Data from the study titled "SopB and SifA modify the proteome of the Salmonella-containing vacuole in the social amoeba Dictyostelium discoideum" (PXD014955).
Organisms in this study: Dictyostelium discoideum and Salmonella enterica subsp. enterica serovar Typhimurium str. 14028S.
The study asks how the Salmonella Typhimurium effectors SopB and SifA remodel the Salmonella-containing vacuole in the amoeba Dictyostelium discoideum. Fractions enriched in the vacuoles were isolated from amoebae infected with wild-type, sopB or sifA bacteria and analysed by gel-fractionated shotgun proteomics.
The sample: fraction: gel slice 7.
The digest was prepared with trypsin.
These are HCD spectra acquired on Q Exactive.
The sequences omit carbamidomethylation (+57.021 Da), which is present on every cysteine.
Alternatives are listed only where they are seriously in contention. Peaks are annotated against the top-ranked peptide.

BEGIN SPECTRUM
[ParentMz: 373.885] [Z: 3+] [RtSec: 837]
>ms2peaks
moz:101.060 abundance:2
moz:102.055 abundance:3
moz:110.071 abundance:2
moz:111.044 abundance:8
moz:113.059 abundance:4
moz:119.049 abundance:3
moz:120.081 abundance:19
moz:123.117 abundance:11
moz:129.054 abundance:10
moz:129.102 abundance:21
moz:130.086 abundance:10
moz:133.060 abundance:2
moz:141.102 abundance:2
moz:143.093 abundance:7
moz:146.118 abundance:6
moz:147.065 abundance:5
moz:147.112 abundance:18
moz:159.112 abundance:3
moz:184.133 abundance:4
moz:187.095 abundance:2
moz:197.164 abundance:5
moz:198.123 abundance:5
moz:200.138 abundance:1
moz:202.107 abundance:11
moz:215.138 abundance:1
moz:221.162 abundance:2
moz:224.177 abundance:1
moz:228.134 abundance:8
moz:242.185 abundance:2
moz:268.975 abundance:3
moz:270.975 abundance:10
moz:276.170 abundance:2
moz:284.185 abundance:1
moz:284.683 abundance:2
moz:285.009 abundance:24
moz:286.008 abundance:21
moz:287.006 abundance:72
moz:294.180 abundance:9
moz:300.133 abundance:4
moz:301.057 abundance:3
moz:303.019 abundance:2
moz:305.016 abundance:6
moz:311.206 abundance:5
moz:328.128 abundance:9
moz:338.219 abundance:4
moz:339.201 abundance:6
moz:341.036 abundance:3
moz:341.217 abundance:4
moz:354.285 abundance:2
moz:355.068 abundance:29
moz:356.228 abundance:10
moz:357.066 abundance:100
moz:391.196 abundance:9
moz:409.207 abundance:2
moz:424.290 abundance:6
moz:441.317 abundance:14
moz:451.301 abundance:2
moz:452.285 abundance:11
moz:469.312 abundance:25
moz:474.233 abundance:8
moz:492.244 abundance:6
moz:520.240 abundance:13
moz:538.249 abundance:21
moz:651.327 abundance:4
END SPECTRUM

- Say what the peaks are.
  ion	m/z
immonium E	102.055
immonium F	120.081
y_1-H2O	129.102
y_1-NH3	130.086
y_1	147.112
b_2-H2O	224.177
b_2	242.185
y_2-H2O	276.170
y_2	294.180
b_3-H2O	338.219
b_3-NH3	339.201
internal-LNI	341.217
b_3	356.228
y_3-H2O	391.196
y_3	409.207
a_4	441.317
b_4-H2O	451.301
b_4-NH3	452.285
b_4	469.312
y_4-H2O	520.240
y_4	538.249
y_5	651.327

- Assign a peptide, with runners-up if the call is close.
  KLNILES(fo)FK (90%)